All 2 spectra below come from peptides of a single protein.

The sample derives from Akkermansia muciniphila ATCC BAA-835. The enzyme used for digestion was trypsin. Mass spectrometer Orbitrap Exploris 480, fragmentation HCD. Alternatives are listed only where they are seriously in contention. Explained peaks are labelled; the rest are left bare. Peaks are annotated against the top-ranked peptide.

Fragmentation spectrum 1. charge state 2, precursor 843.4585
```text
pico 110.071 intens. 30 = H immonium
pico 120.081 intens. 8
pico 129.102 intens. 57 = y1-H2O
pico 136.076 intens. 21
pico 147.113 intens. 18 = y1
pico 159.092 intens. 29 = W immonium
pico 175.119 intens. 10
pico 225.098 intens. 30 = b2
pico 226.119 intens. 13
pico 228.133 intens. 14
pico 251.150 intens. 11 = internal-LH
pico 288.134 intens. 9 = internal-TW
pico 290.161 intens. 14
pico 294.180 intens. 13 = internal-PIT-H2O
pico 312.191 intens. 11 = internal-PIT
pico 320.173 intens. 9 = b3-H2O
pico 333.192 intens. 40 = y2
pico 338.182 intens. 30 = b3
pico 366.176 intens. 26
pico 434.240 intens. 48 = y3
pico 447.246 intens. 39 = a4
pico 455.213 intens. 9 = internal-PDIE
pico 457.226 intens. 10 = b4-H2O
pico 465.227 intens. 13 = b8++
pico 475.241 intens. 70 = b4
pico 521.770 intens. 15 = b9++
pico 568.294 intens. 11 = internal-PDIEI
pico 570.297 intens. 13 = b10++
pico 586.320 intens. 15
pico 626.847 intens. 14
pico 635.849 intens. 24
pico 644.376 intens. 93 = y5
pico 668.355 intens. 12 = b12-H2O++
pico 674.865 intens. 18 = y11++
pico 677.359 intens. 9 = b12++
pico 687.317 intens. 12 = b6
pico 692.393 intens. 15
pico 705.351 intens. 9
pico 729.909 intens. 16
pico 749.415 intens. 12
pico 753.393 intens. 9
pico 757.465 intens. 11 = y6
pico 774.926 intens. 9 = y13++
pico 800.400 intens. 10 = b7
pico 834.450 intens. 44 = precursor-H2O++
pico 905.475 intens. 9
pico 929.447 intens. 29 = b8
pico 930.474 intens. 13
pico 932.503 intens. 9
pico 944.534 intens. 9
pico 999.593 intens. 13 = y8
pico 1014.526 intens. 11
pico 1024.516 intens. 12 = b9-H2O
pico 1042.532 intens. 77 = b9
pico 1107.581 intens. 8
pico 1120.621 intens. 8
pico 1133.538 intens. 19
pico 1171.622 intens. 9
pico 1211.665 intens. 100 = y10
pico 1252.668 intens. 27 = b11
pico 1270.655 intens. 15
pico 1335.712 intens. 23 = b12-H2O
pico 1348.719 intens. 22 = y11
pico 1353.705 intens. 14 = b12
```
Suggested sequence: HSLHPDIEIPITWK
Conf.: 99%

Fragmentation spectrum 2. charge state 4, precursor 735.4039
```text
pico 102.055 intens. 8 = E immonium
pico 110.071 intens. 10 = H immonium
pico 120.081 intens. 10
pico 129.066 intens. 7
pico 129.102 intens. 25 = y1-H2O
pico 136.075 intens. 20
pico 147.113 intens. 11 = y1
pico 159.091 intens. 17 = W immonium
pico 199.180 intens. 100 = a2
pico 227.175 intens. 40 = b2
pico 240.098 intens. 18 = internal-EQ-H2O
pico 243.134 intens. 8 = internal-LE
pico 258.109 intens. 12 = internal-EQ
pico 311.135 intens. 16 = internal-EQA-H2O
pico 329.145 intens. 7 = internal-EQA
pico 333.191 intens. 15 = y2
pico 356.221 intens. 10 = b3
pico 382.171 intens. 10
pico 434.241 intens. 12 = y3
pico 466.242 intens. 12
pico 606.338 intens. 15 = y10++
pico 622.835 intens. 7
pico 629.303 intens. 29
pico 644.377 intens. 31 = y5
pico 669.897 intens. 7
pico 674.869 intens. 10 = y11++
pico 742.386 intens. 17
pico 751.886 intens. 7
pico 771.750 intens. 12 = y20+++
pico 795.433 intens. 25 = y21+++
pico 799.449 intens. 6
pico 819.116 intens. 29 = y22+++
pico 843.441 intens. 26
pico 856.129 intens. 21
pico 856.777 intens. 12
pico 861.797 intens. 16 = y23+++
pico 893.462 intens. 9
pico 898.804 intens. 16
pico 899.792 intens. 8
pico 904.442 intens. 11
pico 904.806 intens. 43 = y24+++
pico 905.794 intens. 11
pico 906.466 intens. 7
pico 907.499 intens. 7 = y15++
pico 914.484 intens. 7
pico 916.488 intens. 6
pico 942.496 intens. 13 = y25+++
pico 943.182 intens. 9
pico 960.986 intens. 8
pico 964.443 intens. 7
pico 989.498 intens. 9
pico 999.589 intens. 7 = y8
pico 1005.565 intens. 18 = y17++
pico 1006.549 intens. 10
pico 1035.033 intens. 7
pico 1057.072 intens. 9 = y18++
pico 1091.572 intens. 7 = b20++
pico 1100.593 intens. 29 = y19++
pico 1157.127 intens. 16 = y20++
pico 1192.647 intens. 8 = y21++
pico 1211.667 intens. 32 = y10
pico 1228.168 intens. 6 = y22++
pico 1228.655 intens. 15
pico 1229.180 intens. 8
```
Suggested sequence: LLEQAALSCPVKHSLHPDIEIPITWK
Conf.: 99%

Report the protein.
OsmC family protein (Amuc_0342, B2UMX5).

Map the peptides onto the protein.
LLEQAALSCPVKHSLHPDIEIPITWK (107-132), HSLHPDIEIPITWK (119-132).

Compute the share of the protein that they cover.
Residue count: 26 covered of 135 total (19%).